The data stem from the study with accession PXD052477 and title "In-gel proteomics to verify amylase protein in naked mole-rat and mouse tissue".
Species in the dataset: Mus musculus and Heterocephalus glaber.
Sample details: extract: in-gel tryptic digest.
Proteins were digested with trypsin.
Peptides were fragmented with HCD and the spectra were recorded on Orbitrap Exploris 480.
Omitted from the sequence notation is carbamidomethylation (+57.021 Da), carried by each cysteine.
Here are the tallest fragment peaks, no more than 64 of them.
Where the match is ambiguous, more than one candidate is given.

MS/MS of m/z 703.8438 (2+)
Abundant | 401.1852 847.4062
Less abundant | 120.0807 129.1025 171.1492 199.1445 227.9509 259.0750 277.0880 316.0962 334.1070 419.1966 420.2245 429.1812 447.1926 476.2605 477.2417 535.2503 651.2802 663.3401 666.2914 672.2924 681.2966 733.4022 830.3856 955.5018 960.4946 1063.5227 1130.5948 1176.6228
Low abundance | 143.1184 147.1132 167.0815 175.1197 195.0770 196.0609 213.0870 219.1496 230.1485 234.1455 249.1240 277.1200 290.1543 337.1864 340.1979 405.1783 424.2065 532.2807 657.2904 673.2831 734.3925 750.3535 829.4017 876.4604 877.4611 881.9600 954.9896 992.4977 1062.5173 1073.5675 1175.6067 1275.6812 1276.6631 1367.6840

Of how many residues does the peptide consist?
13 amino acid residues.

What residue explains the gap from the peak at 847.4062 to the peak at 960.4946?
For a gap of 113.0884, the match is leucine or isoleucine (L/I), with residue mass 113.0841.

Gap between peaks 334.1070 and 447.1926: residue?
Taking the difference yields 113.0856, in agreement with leucine or isoleucine (L/I), residue mass 113.0841.

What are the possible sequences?
EM(+15.99)GIIPSWGGTSR (confident, 99%)

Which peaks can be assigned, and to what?
* 175.1197 = y1
* 420.2245 = y4
* 477.2417 = y5
* 750.3535 = y7
* 847.4062 = y8
* 424.2065 = y8 2+
* 960.4946 = y9
* 1073.5675 = y10
* 1130.5948 = y11
* 277.0880 = b2
* 334.1070 = b3
* 447.1926 = b4
* 829.4017 = y8-H2O
* 830.3856 = y8-NH3
* 213.0870 = b2-CH4SO
* 259.0750 = b2-H2O
* 316.0962 = b3-H2O
* 429.1812 = b4-H2O
* 419.1966 = a4
Probable co-eluting peptide: VVFEQTKVIADNVKDWSK (3+, m/z 702.71): y1 147.1132, b2 199.1445, y2 234.1455, y4 535.2503, y7 876.4604, y9 1062.5173, y10 1175.6067